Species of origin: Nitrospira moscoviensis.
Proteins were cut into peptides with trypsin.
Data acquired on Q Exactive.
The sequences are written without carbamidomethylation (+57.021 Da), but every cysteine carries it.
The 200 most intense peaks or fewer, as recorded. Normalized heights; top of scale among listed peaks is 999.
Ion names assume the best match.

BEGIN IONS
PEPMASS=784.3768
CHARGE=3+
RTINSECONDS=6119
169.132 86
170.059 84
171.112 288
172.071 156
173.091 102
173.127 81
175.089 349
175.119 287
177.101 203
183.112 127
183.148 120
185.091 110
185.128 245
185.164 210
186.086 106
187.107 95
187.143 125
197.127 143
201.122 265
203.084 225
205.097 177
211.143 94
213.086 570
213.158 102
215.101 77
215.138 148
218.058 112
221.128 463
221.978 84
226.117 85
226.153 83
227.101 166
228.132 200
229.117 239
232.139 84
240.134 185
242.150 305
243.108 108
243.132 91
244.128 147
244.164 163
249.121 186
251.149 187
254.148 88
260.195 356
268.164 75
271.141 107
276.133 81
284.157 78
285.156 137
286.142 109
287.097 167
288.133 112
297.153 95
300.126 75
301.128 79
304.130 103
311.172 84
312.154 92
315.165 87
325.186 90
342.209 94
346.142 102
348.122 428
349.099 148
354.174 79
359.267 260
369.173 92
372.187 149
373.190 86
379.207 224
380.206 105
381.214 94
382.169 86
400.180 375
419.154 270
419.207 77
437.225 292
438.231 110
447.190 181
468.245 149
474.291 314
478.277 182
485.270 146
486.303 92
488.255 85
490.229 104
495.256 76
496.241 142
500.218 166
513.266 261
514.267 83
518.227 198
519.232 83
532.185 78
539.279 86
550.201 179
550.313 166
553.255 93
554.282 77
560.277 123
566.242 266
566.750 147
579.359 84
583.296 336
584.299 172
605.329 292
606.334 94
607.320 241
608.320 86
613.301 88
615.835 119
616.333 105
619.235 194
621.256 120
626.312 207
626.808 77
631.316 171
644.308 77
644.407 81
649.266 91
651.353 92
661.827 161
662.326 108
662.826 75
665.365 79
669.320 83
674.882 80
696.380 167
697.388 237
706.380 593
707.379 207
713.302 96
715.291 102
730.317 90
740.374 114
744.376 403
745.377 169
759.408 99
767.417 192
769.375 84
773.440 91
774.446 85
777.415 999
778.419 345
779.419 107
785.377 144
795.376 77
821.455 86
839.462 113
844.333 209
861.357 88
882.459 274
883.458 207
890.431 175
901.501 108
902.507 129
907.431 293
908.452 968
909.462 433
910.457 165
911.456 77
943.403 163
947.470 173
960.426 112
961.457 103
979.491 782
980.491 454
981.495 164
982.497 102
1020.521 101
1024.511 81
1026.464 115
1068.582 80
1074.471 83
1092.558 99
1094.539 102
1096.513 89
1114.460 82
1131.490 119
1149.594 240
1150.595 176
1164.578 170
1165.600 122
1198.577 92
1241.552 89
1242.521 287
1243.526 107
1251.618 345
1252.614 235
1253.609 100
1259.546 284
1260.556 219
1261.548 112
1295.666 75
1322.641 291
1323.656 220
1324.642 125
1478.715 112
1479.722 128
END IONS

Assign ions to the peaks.
y2	260.195
y3	359.267
y4	474.291
y5	605.329
y6	706.380
y7	777.415
y8	908.452
y9	979.491
y11	1149.594
b2	229.117
b3	286.142
b4	400.180
b5	513.266
b7	730.317
b8	861.357
b9	960.426
b10	1074.471
b11	1131.490
b13	1259.546
y7-H2O	759.408
b4-H2O	382.169
b5-H2O	495.256
b5-NH3	496.241
b6-NH3	553.255
b8-NH3	844.333
b9-NH3	943.403
b11-NH3	1114.460
b13-H2O	1241.552
b13-NH3	1242.521
a2	201.122
a4	372.187
a5	485.270
GAG internal	186.086
AGL internal	242.150
NGA internal	243.108
VNG internal	271.141
GNI internal	285.156
DGN internal	287.097
NGAG internal	300.126
MAT internal	304.130
MDV internal	346.142
TMD internal	348.122
GCM internal	349.099
GLAM internal	373.190
TMDV internal	447.190
b5 M+1	514.267
y5 M+1	606.334
y6 M+1	707.379
y7 M+1	778.419
y7 M+2	779.419
y8 M+1	909.462
y8 M+2	910.457
y8 M+3	911.456
y9 M+1	980.491
y9 M+2	981.495
y9 M+3	982.497
y11 M+1	1150.595
b13-NH3 M+1	1243.526
b13 M+1	1260.556

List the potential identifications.
- LDGNIGCMVNGAGLAMATMDVIK: 0.99

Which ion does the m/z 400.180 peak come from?
m/z 400.180 is assigned as b4, that is, the first 4 residues (LDGN), charge 1+.

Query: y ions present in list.
y2, y3, y4, y5, y6, y7, y8, y9 and y11.

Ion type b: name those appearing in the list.
b2, b3, b4, b5, b7, b8, b9, b10, b11 and b13.

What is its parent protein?
Succinate--CoA ligase [ADP-forming] subunit beta (sucC, A0A0K2G945), residues 258 to 280.